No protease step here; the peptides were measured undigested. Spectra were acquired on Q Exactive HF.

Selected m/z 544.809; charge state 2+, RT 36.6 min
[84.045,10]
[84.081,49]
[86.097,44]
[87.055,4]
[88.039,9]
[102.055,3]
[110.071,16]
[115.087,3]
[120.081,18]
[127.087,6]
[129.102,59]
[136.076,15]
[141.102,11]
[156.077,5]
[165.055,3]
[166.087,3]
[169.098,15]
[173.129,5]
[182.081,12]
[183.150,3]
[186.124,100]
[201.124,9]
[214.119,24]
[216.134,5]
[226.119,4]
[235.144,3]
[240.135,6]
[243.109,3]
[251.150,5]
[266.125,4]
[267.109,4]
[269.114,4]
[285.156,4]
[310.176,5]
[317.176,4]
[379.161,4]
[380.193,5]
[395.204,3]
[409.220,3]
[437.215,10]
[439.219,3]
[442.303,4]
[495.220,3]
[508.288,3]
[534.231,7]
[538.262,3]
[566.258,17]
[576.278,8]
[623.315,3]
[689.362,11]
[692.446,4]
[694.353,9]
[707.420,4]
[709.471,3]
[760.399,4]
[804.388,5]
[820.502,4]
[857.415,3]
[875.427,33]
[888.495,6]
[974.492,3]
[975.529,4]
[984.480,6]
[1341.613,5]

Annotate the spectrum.
y1 +Y = 182.081, y2 +S = 269.114, y4 +HQ = 534.231, y6 +LI = 760.399, y7 +K = 888.495, y8 +S = 975.529, b2 +LS = 201.124, b4 +KL = 442.303, b6 +IH = 692.446, b7 +Q = 820.502, y3-H2O = 379.161, a2 = 173.129, imm(Q-NH3) = 84.045, imm(K-NH3) = 84.081, imm(L/I) = 86.097, imm(H) = 110.071, imm(Y) = 136.076

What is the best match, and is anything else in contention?
LSKLIHQSY - almost certain, 99%
Probably mixed in: NVADLHEKY (2+, m/z 544.77): b2 = 214.119, b3 = 285.156, y2 = 310.176, y3 = 439.219, y4 = 576.278, y5 = 689.362, y6 = 804.388, y7 = 875.427, y8 = 974.492